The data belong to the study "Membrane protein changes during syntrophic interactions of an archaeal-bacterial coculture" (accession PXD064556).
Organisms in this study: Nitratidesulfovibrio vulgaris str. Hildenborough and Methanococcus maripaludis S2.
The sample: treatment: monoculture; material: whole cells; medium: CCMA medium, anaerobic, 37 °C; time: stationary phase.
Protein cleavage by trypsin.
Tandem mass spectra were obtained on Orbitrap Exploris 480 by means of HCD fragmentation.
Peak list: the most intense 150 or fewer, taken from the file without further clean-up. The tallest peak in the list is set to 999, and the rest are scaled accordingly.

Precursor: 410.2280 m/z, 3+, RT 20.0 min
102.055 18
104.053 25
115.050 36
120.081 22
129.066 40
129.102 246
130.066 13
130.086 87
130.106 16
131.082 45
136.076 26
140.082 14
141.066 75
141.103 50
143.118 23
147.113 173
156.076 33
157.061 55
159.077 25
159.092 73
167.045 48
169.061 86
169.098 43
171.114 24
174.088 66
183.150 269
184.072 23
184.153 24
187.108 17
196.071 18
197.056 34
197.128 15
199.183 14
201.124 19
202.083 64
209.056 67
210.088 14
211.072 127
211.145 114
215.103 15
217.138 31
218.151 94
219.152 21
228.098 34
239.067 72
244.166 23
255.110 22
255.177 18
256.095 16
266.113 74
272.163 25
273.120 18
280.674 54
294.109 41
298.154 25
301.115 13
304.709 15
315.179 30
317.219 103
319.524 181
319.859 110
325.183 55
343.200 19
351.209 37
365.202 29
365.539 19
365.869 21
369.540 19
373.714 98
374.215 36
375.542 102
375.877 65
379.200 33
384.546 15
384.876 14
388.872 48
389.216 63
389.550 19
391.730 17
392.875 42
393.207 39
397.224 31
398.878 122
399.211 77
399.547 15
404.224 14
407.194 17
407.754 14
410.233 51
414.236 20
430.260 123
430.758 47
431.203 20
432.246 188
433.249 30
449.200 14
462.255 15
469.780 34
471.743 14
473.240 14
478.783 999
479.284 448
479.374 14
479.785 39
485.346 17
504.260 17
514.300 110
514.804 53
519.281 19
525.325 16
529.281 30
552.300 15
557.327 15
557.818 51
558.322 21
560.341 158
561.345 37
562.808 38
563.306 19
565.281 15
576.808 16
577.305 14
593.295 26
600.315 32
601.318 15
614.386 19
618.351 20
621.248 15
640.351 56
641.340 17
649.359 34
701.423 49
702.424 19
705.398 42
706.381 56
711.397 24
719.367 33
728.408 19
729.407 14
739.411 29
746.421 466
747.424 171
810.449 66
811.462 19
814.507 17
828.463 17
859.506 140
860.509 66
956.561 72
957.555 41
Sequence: NSAPIWKDVAK (confidence 99%)
Modified residues: none; Calculated monoisotopic mass: 1227.6612 Da; Share of listed intensity explained: 67%; Backbone bonds with an ion: 10 of 10; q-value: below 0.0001; From protein: Large ribosomal subunit protein eL18 (rpl18e, Q6LXM7); Residues: 25-35
Fragment annotation:
478.78 y8++
746.42 y6
479.28 y8++ 13C
183.15 internal PI-CO
129.10 y1-H2O
432.25 y4
319.52 y8+++
147.11 y1
747.42 y6 13C
560.34 y5
859.51 y7
430.26 y7++
211.15 internal PI
514.30 y9++
319.86 y8+++ 13C
317.22 y3
373.71 y6++
218.15 y2
130.09 y1-NH3
141.07 internal SA-H2O
159.09 imm W
956.56 y8
860.51 y7 13C
174.09 a2
202.08 b2
640.35 internal PIWKD
280.67 y5++
514.80 y9++ 13C
557.82 y10++
141.10 internal AP-CO
430.76 y7++ 13C
131.08 internal SA-CO
169.10 internal AP
479.79 y8++ 13C2
561.35 y5 13C
374.22 y6++ 13C
469.78 y8-H2O++
397.22 internal PIW
529.28 internal WKDV
433.25 y4 13C
365.20 y6-NH3++
739.41 internal PIWKDV
272.16 y5-NH3++
159.08 internal SA
171.11 internal VA
184.15 internal PI-CO 13C
184.07 b2-H2O
143.12 internal VA-CO
255.11 b3-H2O
558.32 y10++ 13C
219.15 y2 13C
414.24 y4-H2O
201.12 y2-NH3
343.20 internal KDV
728.41 y6-H2O
273.12 b3
187.11 internal DV-CO
130.11 y1-H2O 13C
256.10 b3-NH3
215.10 internal DV
404.22 prec-H2O+++
729.41 y6-H2O 13C